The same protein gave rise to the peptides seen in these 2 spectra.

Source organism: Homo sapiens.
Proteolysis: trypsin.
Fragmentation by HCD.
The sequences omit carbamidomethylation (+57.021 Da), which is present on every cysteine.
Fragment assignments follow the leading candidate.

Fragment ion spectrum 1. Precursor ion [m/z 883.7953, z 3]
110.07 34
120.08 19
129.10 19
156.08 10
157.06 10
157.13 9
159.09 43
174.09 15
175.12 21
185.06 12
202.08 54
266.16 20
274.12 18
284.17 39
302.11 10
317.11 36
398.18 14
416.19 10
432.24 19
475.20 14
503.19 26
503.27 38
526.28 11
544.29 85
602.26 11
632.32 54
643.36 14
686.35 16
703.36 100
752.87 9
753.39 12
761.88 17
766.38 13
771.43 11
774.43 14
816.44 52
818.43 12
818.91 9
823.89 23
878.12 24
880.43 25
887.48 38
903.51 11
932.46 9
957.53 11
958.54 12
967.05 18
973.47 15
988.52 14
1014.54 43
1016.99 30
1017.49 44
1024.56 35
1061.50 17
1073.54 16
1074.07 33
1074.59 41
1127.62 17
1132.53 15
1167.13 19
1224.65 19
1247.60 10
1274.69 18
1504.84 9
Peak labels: 544.29 [y4], 202.08 [b2], 159.09 [W immonium], 1014.54 [y9], 284.17 [y2], 317.11 [b3], 1024.56 [y17^2], 110.07 [H immonium], 503.19 [b4], 878.12 [parent-NH3^3], 266.16 [y2-H2O], 129.10 [y1-H2O], 120.08 [F immonium], 432.24 [internal QFR], 1167.13 [y19^2], 1224.65 [y20^2], 1274.69 [y11], 967.05 [y16^2], 274.12 [internal DW-CO], 1127.62 [y10], 761.88 [b12^2], 174.09 [a2], 643.36 [y5], 475.20 [a4], 398.18 [internal PYH], 818.43 [b13^2], 185.06 [b2-NH3], 958.54 [y16-NH3^2], 957.53 [y8], 526.28 [y4-H2O], 771.43 [y6], 602.26 [b5], 1247.60 [b10], 302.11 [internal DW], 752.87 [b12-H2O^2]
Peptide call: NSDWVDQFRVKFLGSVQVPYHK (secure, 99%)

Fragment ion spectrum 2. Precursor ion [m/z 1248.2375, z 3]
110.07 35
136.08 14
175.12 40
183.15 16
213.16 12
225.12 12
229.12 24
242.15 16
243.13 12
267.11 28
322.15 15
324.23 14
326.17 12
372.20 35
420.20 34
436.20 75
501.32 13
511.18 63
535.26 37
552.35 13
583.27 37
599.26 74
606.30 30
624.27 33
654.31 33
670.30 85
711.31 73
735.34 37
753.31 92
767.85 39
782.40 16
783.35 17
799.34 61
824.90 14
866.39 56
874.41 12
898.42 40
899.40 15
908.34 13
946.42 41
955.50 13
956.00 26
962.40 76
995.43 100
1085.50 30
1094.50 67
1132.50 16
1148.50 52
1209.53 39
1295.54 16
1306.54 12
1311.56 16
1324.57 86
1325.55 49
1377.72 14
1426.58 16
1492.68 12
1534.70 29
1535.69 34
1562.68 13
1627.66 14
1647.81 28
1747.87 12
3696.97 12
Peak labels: 995.43 [b8], 753.31 [b6], 1324.57 [b11], 670.30 [y5], 962.40 [y7], 436.20 [y3], 599.26 [y4], 711.31 [b12^2], 1094.50 [b9], 511.18 [b4], 799.34 [y6], 866.39 [b7], 1148.50 [y8], 175.12 [y1], 767.85 [b13^2], 1209.53 [b10], 535.26 [y4-CH4SO], 735.34 [y6-CH4SO], 372.20 [y3-CH4SO], 110.07 [H immonium], 1535.69 [b13 13C], 624.27 [b5], 606.30 [y5-CH4SO], 1534.70 [b13], 267.11 [b2], 1647.81 [b14], 229.12 [internal EV], 1426.58 [y10], 242.15 [internal LQ], 1311.56 [y9], 322.15 [y2], 136.08 [Y immonium], 324.23 [internal PLL], 1306.54 [b11-H2O], 225.12 [internal EL-H2O], 326.17 [internal DPL], 243.13 [internal EL], 213.16 [internal LV]
Peptide call: HEDELELEVDDPLLVELQAEDYWYEAYNM(+15.99)R (secure, 99%)

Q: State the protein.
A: C-Jun-amino-terminal kinase-interacting protein 1 (MAPK8IP1, Q9UQF2).

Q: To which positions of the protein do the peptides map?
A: HEDELELEVDDPLLVELQAEDYWYEAYNMR (503-532), NSDWVDQFRVKFLGSVQVPYHK (560-581).

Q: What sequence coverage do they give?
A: 52 of 711 residues (7%).